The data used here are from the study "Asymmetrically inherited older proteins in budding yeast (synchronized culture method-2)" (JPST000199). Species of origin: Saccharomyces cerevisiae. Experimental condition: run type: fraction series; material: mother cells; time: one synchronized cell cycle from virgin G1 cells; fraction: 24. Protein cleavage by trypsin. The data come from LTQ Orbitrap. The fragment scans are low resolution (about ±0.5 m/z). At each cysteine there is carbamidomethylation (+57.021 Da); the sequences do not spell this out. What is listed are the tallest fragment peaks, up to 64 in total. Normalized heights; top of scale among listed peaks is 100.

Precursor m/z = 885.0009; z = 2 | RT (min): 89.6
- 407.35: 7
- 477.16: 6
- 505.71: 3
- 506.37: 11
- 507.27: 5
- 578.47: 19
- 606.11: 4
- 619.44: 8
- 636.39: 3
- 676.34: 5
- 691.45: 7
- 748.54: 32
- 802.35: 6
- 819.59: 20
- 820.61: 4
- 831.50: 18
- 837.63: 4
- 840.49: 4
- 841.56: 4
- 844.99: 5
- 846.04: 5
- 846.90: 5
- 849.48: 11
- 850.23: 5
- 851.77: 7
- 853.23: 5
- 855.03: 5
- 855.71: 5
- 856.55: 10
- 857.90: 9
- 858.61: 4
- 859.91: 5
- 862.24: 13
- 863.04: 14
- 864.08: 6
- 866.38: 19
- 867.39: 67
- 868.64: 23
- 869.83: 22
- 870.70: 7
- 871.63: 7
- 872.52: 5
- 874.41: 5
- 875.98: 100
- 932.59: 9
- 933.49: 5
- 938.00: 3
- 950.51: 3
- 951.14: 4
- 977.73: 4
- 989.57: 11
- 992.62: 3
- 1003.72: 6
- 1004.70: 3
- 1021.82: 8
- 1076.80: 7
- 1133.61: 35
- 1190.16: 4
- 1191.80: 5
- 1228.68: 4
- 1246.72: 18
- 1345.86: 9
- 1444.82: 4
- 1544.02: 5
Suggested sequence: QPVVVIGSGLAGLTTSNR (0.99)
Modifications: none
Molecular formula: C76H133N23O25
Precursor mass error: +1.7 ppm
Matched intensity: 51%
Bonds covered: 13 of 17
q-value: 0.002
Organism: Saccharomyces cerevisiae
Order not fixed by the main ion series: Q1-P2, T15-R18
Identified fragments: 407.35 b4-NH3, 477.16 y4, 506.37 b5-NH3, 507.27 b5-NH3+i, 578.47 y5, 619.44 b6-NH3, 636.39 b6, 691.45 y6, 748.54 y7, 819.59 y8, 837.63 b9, 875.98 parent-H2O^2, 932.59 y9, 933.49 y9+i, 950.51 b10, 989.57 y10, 1003.72 b11-H2O, 1021.82 b11, 1076.80 y11, 1133.61 y12, 1191.80 b13, 1228.68 y13-H2O, 1246.72 y13, 1345.86 y14, 1444.82 y15, 1544.02 y16